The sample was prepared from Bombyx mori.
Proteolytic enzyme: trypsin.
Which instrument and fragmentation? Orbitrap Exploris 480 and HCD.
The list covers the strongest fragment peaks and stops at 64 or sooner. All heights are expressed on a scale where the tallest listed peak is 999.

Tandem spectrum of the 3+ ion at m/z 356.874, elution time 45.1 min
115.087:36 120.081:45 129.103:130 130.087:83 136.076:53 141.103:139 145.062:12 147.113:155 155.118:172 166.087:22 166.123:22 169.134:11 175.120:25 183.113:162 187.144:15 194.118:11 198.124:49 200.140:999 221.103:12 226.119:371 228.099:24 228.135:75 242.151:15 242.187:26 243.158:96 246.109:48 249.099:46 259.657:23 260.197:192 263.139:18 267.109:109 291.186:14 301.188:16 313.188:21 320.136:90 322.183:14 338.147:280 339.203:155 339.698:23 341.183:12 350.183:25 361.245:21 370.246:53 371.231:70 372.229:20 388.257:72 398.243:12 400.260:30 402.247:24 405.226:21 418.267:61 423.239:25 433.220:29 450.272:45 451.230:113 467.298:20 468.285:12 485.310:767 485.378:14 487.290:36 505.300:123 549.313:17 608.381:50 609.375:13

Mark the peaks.
y1-H2O 129.103; y1-NH3 130.087; y1 147.113; b4++ 226.119; int(SGT-H2O) 228.099; y2-H2O 242.187; int(SGT) 246.109; b2-H2O 249.099; y2 260.197; b2 267.109; b3-H2O 320.136; b3 338.147; y3 361.245; int(LISG) 371.231; y4-H2O 400.260; y4 418.267; a4 423.239; b4-H2O 433.220; b4 451.230; y5-H2O 487.290; y5 505.300

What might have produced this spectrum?
EHALISGTIK
Estimated probability: 99%